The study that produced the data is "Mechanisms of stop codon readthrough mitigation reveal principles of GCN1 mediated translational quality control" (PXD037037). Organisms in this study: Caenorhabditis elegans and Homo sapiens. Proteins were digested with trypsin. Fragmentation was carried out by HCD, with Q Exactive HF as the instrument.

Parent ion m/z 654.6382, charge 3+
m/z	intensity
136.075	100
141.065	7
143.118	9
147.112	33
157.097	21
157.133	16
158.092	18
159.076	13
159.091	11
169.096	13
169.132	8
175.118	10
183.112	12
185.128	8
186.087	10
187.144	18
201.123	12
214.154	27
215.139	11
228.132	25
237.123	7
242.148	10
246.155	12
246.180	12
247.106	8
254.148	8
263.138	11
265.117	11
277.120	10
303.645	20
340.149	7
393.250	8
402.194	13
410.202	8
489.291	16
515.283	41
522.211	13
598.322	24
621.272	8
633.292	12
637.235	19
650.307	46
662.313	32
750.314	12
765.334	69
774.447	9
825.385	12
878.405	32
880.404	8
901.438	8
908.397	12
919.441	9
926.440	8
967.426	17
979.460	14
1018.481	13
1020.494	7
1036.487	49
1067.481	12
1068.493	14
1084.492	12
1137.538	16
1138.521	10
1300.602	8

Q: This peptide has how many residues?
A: Residues: 16.

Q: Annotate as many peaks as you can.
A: 147.112 [y1+], 650.307 [y4+], 765.334 [y5+], 878.405 [y6+], 979.460 [y7+], 1036.487 [y8+], 1137.538 [y9+], 1300.602 [y10+], 402.194 [b4+], 515.283 [b5+], 662.313 [b6+], 825.385 [b7+], 926.440 [b8+], 1084.492 [b10+], 908.397 [b15++], 633.292 [y4-NH3+], 1018.481 [y8-H2O+], 880.404 [y14-NH3++], 169.096 [b2-NH3+], 598.322 [b6-CH4SO+], 1020.494 [b10-CH4SO+], 1067.481 [b10-NH3+], 141.065 [int. GT-H2O], 159.076 [int. GT], 187.144 [int. TL-CO], 215.139 [int. TL], 237.123 [int. YT-CO], 247.106 [int. YT-H2O], 265.117 [int. YT], 136.075 [immonium Y], 159.091 [immonium W], 1068.493 [b10-NH3+ 13C]

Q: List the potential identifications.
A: KGTDIM[+15.9949]YTGTLDC[+57.0215]WR[+0.9840]K [high, 85%]

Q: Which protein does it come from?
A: ADP/ATP translocase 2 (SLC25A5, P05141, Homo sapiens), residues 245 to 260.

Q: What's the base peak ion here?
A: m/z 136.075 corresponds to immonium Y, i.e. the immonium ion of tyrosine.

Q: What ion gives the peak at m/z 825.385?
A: Peak at m/z 825.385, assigned b7+: the first 7 residues (KGTDIMY), charge 1+.